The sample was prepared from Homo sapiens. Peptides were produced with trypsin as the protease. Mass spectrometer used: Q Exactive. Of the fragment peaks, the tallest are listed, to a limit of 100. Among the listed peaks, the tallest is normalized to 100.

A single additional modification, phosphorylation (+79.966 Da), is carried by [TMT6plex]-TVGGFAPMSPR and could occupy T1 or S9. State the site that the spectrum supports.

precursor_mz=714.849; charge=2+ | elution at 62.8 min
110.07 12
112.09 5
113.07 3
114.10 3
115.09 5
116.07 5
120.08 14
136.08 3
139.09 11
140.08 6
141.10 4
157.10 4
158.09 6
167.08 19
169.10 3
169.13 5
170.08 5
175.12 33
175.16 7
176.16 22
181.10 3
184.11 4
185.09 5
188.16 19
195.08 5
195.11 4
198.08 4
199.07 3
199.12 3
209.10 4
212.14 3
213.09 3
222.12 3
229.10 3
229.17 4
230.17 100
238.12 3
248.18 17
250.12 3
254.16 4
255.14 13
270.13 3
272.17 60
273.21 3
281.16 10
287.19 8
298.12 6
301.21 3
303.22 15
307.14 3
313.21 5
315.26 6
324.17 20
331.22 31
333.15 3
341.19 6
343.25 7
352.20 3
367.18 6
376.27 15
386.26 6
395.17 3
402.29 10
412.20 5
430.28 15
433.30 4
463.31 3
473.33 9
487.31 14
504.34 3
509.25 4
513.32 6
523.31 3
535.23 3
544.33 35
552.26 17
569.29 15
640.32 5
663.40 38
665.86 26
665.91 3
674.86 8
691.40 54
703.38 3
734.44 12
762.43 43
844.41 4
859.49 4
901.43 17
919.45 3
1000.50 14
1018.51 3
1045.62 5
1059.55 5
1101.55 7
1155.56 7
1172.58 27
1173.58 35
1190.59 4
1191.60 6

It is on S9, making the peptide [TMT6plex]-TVGGFAPMS[Phospho]PR. The evidence from b_4 at 544.33, b_5 at 691.40 and b_6 at 762.43 fits S9 and not T1.

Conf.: 99%
Peak annotations:
112.09 → immonium R-NH3
120.08 → immonium F
141.10 → internal AP-CO
157.10 → internal VG
158.09 → y_1-NH3
169.10 → internal AP
175.12 → y_1
229.10 → internal PM
230.17 → tag ion
254.16 → y_2-H2O
255.14 → y_2-NH3
272.17 → y_2
303.22 → a_1
331.22 → b_1
333.15 → internal GGFA
341.19 → y_3-H3PO4
402.29 → a_2
430.28 → b_2
487.31 → b_3
544.33 → b_4
569.29 → y_5-H3PO4
640.32 → y_6-H3PO4
663.40 → a_5
665.86 → parent-H3PO4^2
691.40 → b_5
734.44 → a_6
762.43 → b_6
844.41 → y_8-H3PO4
859.49 → b_7
901.43 → y_9-H3PO4
1000.50 → y_10-H3PO4
1059.55 → b_9-H3PO4